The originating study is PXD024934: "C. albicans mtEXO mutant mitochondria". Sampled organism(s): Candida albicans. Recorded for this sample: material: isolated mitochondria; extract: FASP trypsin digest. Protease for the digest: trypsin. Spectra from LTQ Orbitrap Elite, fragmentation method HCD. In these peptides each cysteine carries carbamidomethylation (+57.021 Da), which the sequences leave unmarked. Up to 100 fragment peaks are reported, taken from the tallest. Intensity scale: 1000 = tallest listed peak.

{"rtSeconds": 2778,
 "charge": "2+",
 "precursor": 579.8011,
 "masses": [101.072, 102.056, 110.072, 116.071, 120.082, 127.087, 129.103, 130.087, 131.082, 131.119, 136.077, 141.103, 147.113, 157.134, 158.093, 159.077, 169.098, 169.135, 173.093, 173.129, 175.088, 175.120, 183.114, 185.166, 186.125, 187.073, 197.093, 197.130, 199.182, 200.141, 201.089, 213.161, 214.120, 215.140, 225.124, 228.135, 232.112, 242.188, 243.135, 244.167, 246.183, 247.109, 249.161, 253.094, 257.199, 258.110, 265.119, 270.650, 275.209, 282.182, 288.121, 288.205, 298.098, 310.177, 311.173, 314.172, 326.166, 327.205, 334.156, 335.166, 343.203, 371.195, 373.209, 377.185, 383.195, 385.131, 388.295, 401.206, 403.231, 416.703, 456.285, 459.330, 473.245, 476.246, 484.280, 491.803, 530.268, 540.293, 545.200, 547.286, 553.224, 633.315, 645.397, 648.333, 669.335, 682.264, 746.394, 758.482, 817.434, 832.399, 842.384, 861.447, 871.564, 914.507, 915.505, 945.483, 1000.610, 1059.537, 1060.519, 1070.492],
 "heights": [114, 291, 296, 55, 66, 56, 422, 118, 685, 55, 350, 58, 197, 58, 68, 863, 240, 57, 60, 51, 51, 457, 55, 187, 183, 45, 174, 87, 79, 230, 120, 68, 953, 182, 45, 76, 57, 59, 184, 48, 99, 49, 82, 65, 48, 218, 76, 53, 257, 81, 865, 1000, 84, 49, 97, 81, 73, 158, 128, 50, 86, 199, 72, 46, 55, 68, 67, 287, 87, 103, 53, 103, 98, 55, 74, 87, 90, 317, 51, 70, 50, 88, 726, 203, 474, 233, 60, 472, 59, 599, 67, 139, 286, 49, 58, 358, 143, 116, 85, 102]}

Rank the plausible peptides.
VNLYEHDLR
Estimated confidence: 99%

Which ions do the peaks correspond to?
102.056 -> immonium E, 110.072 -> immonium H, 136.077 -> immonium Y, 158.093 -> y1-17, 175.120 -> y1, 186.125 -> a2, 197.093 -> b2-17, 214.120 -> b2, 270.650 -> y4^2, 288.205 -> y2, 310.177 -> b3-17, 326.166 -> y5-18^2, 327.205 -> b3, 403.231 -> y3, 416.703 -> y6^2, 473.245 -> y7^2, 530.268 -> y8^2, 540.293 -> y4, 545.200 -> internal YEHD, 669.335 -> y5, 832.399 -> y6, 945.483 -> y7, 1059.537 -> y8

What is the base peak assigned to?
m/z 288.205, ion y2, the last 2 residues (LR), charge 1+.

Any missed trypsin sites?
None.

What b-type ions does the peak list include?
b2 and b3.

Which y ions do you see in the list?
y1, y2, y3, y4, y5, y6, y7 and y8.